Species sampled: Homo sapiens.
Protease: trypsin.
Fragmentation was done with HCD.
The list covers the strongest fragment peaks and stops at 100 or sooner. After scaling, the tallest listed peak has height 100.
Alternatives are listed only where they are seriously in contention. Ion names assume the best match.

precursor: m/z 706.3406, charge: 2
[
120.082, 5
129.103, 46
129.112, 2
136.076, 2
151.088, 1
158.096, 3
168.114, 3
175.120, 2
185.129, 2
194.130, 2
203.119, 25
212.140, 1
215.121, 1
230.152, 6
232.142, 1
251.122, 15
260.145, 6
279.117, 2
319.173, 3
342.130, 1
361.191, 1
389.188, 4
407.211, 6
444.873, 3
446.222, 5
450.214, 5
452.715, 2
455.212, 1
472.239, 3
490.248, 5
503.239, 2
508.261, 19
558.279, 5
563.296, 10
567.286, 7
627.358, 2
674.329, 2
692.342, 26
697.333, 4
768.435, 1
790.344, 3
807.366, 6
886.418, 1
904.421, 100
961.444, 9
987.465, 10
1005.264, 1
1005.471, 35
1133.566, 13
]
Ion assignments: y8 (904.42); y9 (1005.47); y6 (692.34); b4 (508.26); a2 (251.12); y10 (1133.57); y9-H2O (987.47); y5 (563.30); y10++ (567.29); int KT (230.15); b3 (407.21); int MK (260.15); y7 (807.37); b4-H2O (490.25); y4 (450.21); y10-H2O++ (558.28); imm(F) (120.08); int IMSG (389.19); precursor-H2O++ (697.33); y3 (319.17); y7-NH3 (790.34); b2 (279.12); y8++ (452.72); y9++ (503.24); y6-H2O (674.33); imm(R) (129.11); y1 (175.12); int KT-H2O (212.14); int PDE (342.13); y8-H2O (886.42); int PDEI (455.21); int MKT (361.19); y2 (232.14)
Possible sequences: {"FMKTPDEIMSGR": 0.99}
Modified residues: none
Chemical formula: C60H98N16O19S2
Calculated monoisotopic mass: 1410.6636 Da
Precursor mass error: +2.2 ppm
Bond coverage: 10 of 11
Protein's organism: Homo sapiens
Neutral mass: 1410.667 Da
Residues whose order the peaks leave open: F1-M2